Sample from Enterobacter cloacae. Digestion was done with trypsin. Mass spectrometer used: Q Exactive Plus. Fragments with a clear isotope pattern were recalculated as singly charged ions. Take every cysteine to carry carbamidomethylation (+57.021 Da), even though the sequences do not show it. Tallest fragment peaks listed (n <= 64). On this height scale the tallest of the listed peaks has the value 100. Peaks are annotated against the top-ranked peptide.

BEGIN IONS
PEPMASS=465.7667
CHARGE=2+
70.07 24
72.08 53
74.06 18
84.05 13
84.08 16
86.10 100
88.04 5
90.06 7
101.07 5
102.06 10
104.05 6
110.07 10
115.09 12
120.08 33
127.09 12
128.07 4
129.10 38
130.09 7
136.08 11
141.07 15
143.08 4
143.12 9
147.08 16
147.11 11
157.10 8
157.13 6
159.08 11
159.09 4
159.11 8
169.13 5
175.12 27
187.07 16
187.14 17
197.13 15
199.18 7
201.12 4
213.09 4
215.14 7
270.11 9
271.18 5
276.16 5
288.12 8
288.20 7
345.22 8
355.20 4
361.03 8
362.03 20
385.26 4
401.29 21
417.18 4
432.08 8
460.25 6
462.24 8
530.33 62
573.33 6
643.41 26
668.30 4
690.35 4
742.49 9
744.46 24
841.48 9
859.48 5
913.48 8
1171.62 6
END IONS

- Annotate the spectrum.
  y1+ +R = 175.12, y2+ +L = 288.20, y3+ +I = 401.29, y4+ +E = 530.33, y5+ +L = 643.41, y6+ +T = 744.46, y7+ +D = 859.48, b2+ +AD = 187.07, b3+ +T = 288.12, y2-NH3+ = 271.18, y7-H2O+ = 841.48, b3-H2O+ = 270.11, a2+ = 159.08, T immonium = 74.06, E-H2O immonium = 84.05, L/I immonium = 86.10, D immonium = 88.04, E immonium = 102.06

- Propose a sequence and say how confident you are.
  1. ADTLEILR	very high, 99%

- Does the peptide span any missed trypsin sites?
  No.

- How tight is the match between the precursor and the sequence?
  The calculated m/z is 465.7664, so the error is +0.7 ppm.

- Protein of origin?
  Metal-dependent hydrolase (HWQ14_18795, A0A7H8UJ68), residues 136 to 143.